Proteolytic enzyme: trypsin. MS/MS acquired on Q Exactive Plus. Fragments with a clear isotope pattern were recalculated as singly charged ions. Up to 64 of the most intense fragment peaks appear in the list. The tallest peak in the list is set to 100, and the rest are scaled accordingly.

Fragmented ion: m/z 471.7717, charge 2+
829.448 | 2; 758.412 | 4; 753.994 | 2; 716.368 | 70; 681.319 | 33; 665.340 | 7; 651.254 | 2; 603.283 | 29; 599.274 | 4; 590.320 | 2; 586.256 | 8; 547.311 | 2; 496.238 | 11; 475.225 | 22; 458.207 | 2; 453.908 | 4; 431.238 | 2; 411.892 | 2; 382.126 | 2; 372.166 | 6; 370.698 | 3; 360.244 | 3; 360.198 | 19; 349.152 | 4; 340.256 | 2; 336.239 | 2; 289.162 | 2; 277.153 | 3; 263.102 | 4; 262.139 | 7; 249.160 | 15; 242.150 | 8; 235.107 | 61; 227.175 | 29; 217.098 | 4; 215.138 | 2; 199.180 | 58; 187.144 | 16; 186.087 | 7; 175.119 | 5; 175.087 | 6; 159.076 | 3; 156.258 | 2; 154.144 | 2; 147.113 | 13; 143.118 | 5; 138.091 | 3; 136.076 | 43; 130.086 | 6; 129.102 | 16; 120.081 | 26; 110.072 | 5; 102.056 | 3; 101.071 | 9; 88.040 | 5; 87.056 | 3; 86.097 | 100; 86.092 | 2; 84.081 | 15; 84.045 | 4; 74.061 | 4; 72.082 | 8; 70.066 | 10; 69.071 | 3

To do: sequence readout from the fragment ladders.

In neutral form, the 2+ precursor at m/z 471.7717 has a mass of 941.529 Da.

We read the y series from the C-terminus, starting from water plus a proton (19.018):
y1 175.119: +156.101 = R
y? 289.162: +114.043 = possibly N, or G + G
y? 360.198: +71.036 = A
y? 475.225: +115.027 = D
y? 603.283: +128.058 = Q
y? 716.368: +113.085 = L/I
y? 829.448: +113.080 = L/I
Whole peptide (MH+) minus the last y ion: 113.09 = L/I

Reading from the N-terminal end, the b series starts at a proton (1.007):
b2 227.175: +226.168 = possibly L/I + L/I
b3 340.256: +113.081 = L/I

What the steps support is LLLQDA(114.043 Da)R; they leave the rest open. L stands for leucine or isoleucine, which have the same mass.

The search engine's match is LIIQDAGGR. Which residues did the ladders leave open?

114.043 Da is GG, whose residues add up to 114.043.
Peptide mass: 941.529 Da (calculated).

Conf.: firm
Annotated peaks: 86.097 [immonium L/I], 716.368 [y7], 199.180 [a2], 603.283 [y6], 227.175 [b2], 475.225 [y5], 360.198 [y4], 101.071 [immonium Q], 242.150 [internal IQ], 586.256 [y6-NH3], 186.087 [internal AGG], 175.119 [y1], 88.040 [immonium D], 84.045 [immonium Q-NH3], 289.162 [y3], 340.256 [b3], 829.448 [y8]